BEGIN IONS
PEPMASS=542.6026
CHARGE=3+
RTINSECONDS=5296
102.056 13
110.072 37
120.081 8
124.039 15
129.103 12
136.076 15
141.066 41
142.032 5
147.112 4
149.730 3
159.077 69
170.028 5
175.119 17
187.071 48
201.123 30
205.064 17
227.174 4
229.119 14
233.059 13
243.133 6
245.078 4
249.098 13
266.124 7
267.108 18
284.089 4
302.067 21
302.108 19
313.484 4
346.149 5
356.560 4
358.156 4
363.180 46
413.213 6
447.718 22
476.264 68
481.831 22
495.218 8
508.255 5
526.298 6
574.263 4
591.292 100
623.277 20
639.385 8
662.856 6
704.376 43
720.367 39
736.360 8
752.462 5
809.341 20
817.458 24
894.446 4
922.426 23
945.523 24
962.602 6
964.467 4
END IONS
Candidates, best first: {"GEDIEHQLIDIGMR": "99%"}
PTMs: none
Formula: C68H112N20O24S
Calculated mass: 1624.7879 Da
Matched intensity: 70%
Backbone bonds with an ion: 9 of 13
Species: Arabidopsis thaliana
Measured neutral mass: 1624.786 Da
Ions assigned: 591.292 is y5, 159.077 is a2, 476.264 is y4, 187.071 is b2, 363.180 is y3, 704.376 is y6, 720.367 is y12 2+, 110.072 is imm H, 201.123 is int. DI-CO, 945.523 is y8, 817.458 is y7, 922.426 is b8, 809.341 is b7, 267.108 is int. EH, 175.119 is y1, 229.119 is int. DI, 102.056 is imm E, 249.098 is int. EH-H2O, 495.218 is int. DIEH, 266.124 is int. HQ, 243.133 is int. IE, 662.856 is y11 2+, 508.255 is int. IEHQ, 284.089 is b3-H2O, 245.078 is int. ED, 574.263 is y5-NH3, 227.174 is int. LI

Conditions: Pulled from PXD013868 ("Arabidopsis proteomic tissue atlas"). The sample is from Arabidopsis thaliana. The proteins were cleaved with trypsin. Data were collected with HCD fragmentation on Q Exactive HF.